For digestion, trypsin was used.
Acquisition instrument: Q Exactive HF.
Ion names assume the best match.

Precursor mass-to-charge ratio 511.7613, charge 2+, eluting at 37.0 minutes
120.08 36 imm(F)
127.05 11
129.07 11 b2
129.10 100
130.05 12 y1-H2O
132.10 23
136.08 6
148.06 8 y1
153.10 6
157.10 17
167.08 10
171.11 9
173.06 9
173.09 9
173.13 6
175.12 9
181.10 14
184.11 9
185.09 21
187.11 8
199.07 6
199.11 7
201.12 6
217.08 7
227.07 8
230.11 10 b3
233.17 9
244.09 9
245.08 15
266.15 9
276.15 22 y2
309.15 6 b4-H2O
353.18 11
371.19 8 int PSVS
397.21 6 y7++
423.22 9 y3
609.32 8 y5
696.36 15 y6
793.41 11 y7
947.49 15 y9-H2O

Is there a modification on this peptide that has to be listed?
Nope.

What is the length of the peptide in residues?
10 residues.

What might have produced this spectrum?
GATPSVSFKE
Conf.: 99%